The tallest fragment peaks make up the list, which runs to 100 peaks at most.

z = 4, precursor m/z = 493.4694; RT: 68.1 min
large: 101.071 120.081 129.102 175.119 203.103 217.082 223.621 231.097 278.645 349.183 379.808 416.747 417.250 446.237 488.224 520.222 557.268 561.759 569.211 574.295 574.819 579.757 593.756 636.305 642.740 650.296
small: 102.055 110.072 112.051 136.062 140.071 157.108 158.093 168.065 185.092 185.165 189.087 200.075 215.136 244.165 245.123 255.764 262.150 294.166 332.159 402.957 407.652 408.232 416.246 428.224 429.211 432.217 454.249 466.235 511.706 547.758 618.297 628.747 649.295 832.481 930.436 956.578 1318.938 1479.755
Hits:
#1 RHS[Phospho]M[Oxidation]REEDFIQPSSR [0.99]
Modifications: phosphorylation on S3 and oxidation on M4
Formula: C77H124N27O30PS
Calculated mass: 1969.8466 Da
Precursor error: +1.0 ppm
Cleavages seen: 9 of 14
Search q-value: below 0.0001
Organism: Homo sapiens
Neutral mass: 1969.848 Da
Fragment ions: {"imm Q": 101.071, "imm E": 102.055, "imm H": 110.072, "imm F": 120.081, "y(1)-H2O": 157.108, "y(1)-NH3": 158.093, "y(1)": 175.119, "PS internal": 185.092, "y(4) 2+": 223.621, "y(2)-NH3": 245.123, "y(2)": 262.150, "y(5)-H2O 2+": 278.645, "b(2)": 294.166, "y(3)-NH3": 332.159, "y(3)": 349.183, "b(8) 3+": 379.808, "y(4)-H2O": 428.224, "y(4)-NH3": 429.211, "y(4)": 446.237, "y(8)-H2O 2+": 466.235, "b(7) 2+": 511.706, "b(8)-H3PO4 2+": 520.222, "y(5)-NH3": 557.268, "b(8) 2+": 569.211, "y(5)": 574.295, "b(9)-H3PO4 2+": 593.756, "b(9) 2+": 642.740, "b(10)-H3PO4 2+": 650.296}

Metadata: The material is from Homo sapiens. Experimental condition: health: multiple myeloma; strain: MM.1S; extract: phosphopeptide enrichment (Fe3+-IMAC). The protein sample was treated with trypsin for digestion. Instrument and fragmentation method: Q Exactive Plus, HCD.